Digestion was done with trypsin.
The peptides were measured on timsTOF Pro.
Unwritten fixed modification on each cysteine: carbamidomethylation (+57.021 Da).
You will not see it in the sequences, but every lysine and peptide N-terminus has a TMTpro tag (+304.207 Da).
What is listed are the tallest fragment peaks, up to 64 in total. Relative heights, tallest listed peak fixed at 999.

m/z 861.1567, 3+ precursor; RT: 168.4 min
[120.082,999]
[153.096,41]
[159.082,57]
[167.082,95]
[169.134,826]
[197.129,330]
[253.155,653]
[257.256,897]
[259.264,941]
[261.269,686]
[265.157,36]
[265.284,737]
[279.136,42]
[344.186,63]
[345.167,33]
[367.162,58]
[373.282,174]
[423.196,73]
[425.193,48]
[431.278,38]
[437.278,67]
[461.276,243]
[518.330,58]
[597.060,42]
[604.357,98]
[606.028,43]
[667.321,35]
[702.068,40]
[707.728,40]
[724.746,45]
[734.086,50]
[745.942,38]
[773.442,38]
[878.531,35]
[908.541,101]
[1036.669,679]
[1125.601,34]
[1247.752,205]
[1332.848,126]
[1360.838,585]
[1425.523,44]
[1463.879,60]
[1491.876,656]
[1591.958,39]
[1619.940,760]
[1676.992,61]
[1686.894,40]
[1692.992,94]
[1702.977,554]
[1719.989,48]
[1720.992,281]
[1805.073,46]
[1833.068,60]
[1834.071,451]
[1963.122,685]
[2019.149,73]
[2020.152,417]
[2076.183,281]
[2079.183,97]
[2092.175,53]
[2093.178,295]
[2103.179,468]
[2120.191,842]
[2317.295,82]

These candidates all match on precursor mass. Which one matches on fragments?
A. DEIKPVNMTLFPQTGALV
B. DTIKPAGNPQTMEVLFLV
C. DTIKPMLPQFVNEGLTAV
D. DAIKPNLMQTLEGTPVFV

D
Totals of matched b and y ions: 0 for A, 0 for B, 0 for C and 13 for D.

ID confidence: 0.99
Ions assigned: {"120.082": "imm F", "169.134": "internal-PV-CO", "197.129": "internal-PV", "265.157": "y2", "461.276": "y4", "604.357": "b3", "908.541": "b11-H2O++", "1036.669": "b4", "1247.752": "b6", "1332.848": "a7", "1360.838": "b7", "1463.879": "a8", "1491.876": "b8", "1619.940": "b9", "1692.992": "a10", "1702.977": "b10-H2O", "1720.992": "b10", "1834.071": "b11", "1963.122": "b12", "2020.152": "b13", "2103.179": "b14-H2O", "2317.295": "b16"}